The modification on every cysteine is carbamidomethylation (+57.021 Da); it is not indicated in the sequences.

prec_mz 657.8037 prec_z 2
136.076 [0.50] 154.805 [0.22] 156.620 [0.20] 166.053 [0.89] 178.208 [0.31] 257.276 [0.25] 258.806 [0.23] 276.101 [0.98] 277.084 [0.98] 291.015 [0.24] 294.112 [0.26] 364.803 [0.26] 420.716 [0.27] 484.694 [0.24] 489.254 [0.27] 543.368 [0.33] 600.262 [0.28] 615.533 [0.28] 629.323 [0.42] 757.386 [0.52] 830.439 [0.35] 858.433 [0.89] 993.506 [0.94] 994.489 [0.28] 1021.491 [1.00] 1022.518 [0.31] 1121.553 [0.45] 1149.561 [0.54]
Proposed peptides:
  ERITEQTYQM(+15.99) (0.99)
PTMs: oxidation on M10 | Precursor mass error: +0.5 ppm | Backbone bonds with an ion: 5 of 9 | Observed mass: 1313.593 Da | Order not fixed by the main ion series: E1-E5
Assignments: 136.076 = imm(Y), 166.053 = y1, 276.101 = y2-H2O, 277.084 = y2-NH3, 294.112 = y2, 420.716 = b7-H2O 2+, 629.323 = b5, 757.386 = b6, 830.439 = a7, 858.433 = b7, 993.506 = a8, 1021.491 = b8, 1121.553 = a9, 1149.561 = b9

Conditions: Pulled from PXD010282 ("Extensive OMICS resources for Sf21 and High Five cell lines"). Organisms in this study: Spodoptera frugiperda and Trichoplusia ni. Conditions of this sample: strain: High Five; material: cells; extract: tryptic peptides, high pH reversed-phase prefractionated; method: MaxQuant Andromeda peak list, HCD FTMS. Proteins were cut into peptides with trypsin. Fragments with a clear isotope pattern were recalculated as singly charged ions.